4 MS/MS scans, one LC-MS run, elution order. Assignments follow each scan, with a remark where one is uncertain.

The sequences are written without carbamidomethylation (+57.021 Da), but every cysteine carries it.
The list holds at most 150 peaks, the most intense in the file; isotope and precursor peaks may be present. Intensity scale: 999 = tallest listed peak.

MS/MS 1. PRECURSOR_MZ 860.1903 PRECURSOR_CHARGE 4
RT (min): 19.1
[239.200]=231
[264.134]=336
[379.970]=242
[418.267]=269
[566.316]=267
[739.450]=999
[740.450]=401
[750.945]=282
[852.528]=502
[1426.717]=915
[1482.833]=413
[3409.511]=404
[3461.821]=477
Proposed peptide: QVEFHTGVYANLHNALYSNANNQIHAISALK - 60%
Fragment ions: y4 = 418.267, y7 = 739.450, y8 = 852.528, y7 M+1 = 740.450

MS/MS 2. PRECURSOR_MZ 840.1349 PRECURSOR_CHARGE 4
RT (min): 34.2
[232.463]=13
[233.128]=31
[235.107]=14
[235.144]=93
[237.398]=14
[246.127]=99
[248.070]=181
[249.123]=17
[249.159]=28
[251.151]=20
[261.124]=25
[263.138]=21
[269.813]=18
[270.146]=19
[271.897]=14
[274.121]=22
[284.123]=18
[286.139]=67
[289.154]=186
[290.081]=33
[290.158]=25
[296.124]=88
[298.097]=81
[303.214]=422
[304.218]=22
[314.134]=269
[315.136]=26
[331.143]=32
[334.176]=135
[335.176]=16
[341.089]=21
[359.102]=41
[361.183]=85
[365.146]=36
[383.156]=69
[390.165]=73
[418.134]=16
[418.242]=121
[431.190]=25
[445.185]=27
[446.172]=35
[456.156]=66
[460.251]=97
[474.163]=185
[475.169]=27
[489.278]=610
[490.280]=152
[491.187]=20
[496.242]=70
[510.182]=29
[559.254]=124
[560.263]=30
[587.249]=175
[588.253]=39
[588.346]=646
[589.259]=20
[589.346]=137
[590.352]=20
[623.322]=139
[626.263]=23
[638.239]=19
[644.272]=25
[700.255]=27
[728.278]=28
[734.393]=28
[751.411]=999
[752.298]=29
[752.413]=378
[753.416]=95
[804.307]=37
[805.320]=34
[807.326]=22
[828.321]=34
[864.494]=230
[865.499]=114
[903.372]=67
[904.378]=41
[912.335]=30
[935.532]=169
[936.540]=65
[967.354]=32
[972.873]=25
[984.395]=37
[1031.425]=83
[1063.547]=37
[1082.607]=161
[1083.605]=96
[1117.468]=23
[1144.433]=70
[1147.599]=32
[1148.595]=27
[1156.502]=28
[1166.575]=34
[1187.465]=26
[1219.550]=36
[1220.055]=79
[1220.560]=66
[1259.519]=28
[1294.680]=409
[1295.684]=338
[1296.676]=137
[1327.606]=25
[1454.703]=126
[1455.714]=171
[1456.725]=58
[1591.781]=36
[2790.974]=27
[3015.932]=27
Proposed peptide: VAYPESCIGCVQCELHCPDFAIYVADRK - 99%
Monoisotopic mass: 3356.5087 Da
Fragment ions: y2 = 303.214, y3 = 418.242, y4 = 489.278, y5 = 588.346, y6 = 751.411, y7 = 864.494, y8 = 935.532, y9 = 1082.607, y11 = 1294.680, y12 = 1454.703, y13 = 1591.781, y20++ = 1219.550, b3 = 334.176, b7 = 807.326, internal-YP-CO = 233.128, internal-AY = 235.107, internal-YV-CO = 235.144, internal-CI-CO = 246.127, internal-SC = 248.070, internal-LH = 251.151, internal-YP = 261.124, internal-YV = 263.138, internal-CI = 274.121, internal-VAD = 286.139, internal-CE = 290.081, internal-PES-H2O = 296.124, internal-HC = 298.097, internal-PES = 314.134, internal-CIG = 331.143, internal-YPE = 390.165, internal-QCE = 418.134, internal-PDFA = 431.190, internal-GCVQ = 445.185, internal-PESC = 474.163, internal-HCPD = 510.182, internal-PESCI = 587.249, internal-PESCIG = 644.272, y2 M+1 = 304.218, internal-PES M+1 = 315.136, b3 M+1 = 335.176, internal-PESC M+1 = 475.169, y4 M+1 = 490.280, internal-PESCI M+1 = 588.253, internal-PESCI M+2 = 589.259, y5 M+1 = 589.346, y5 M+2 = 590.352, y6 M+1 = 752.413, y6 M+2 = 753.416, y7 M+1 = 865.499, y8 M+1 = 936.540, y9 M+1 = 1083.605, y20++ M+1 = 1220.055, y20++ M+2 = 1220.560, y11 M+1 = 1295.684, y11 M+2 = 1296.676, y12 M+1 = 1455.714, y12 M+2 = 1456.725

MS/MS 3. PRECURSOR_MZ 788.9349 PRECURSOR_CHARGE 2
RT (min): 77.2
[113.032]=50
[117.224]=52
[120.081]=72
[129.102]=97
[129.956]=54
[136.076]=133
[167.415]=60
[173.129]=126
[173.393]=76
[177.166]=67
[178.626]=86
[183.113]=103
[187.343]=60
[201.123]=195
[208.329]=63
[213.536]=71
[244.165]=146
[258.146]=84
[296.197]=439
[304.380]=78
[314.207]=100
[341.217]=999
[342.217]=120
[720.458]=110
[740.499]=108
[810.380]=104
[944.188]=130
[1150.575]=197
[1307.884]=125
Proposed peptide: ISLLGYEFEAIPPK - 90%
Monoisotopic mass: 1575.8548 Da
Fragment ions: y2 = 244.165, y3 = 341.217, y10 = 1150.575, b2 = 201.123, b3 = 314.207, y1-H2O = 129.102, b2-H2O = 183.113, b3-H2O = 296.197, a2 = 173.129, immonium F = 120.081, immonium Y = 136.076, y3 M+1 = 342.217

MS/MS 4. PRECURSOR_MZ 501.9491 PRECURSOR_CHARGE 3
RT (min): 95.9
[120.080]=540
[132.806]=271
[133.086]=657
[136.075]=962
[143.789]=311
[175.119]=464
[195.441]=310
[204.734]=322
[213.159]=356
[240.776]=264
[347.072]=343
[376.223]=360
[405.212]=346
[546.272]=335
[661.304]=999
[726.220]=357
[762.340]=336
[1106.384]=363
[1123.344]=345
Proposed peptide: IVYLQILDNAWR - 90%
Monoisotopic mass: 1502.8245 Da
Organism: Helicobacter pylori
Fragment ions: y1 = 175.119, y4 = 546.272, y5 = 661.304, b2 = 213.159, b3 = 376.223, internal-YLQ = 405.212, immonium Y = 136.075

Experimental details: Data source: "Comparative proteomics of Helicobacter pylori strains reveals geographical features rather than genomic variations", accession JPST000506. Sample details: organism: Helicobacter pylori. Proteolysis: trypsin.